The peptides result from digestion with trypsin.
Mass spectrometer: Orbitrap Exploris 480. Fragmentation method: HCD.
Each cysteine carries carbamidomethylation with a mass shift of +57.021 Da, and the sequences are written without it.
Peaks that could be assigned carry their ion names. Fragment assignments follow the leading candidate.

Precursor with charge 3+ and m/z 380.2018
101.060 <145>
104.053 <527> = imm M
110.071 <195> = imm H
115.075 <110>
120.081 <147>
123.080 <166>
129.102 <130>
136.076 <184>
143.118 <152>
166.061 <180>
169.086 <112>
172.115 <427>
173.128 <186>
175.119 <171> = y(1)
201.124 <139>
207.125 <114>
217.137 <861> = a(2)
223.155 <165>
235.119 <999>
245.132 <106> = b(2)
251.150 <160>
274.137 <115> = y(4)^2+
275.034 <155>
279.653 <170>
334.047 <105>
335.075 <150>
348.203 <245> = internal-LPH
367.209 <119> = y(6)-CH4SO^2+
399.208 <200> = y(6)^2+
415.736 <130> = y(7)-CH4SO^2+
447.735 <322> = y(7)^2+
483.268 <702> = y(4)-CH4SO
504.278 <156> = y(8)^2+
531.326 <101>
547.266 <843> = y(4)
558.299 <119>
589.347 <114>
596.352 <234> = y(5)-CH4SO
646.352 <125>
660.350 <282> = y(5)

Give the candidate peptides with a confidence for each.
1. MLPHIPQM[+15.9949]R (almost certain, 99%)

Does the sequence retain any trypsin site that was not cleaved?
No missed cleavages.

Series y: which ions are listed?
y1, y4, y5, y6, y7 and y8.

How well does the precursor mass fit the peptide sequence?
The calculated m/z equals 380.2002; accordingly, the error equals +4.3 ppm.

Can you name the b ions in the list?
b2.